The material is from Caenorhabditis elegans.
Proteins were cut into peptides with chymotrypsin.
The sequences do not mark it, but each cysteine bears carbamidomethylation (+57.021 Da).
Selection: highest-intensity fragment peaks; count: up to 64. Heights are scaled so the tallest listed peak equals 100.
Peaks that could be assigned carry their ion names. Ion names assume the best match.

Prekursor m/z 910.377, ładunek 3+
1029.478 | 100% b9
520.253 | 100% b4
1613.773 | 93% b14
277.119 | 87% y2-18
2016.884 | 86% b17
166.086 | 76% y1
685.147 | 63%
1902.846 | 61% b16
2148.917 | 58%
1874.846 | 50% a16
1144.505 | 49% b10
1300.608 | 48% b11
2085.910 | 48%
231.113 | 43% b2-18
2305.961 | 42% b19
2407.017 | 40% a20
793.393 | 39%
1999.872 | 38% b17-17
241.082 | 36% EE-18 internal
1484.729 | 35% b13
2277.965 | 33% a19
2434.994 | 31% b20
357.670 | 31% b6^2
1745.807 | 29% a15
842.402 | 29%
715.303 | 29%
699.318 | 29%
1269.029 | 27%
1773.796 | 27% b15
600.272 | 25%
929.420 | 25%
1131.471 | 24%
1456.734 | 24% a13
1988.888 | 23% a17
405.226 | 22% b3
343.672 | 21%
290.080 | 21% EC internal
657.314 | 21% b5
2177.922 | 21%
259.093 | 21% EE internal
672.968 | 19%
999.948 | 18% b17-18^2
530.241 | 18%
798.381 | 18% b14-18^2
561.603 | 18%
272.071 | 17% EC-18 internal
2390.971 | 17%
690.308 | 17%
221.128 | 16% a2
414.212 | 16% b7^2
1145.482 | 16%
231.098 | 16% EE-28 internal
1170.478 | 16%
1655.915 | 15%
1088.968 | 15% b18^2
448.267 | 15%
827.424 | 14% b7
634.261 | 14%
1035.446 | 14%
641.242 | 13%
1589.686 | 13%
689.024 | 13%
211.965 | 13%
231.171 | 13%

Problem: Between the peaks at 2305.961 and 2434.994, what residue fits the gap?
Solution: Spacing 129.033 -> glutamate (E), residue mass 129.043.

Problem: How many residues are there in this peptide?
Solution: 22 amino acid residues.

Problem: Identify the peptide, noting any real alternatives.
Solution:
1. TFRDHGISDDRIAECENCEEEF | very high, 99%

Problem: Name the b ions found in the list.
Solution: b3, b4, b5, b6, b7, b9, b10, b11, b13, b14, b15, b16, b17, b18, b19 and b20.

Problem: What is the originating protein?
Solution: Phosphatidylcholine transfer protein (C06H2.2, Q17764), residues 58 to 79.

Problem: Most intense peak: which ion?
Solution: The ion b9 gives the peak at m/z 1029.478; it corresponds to the first 9 residues (TFRDHGISD), charge 1+.

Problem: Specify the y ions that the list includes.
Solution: y1.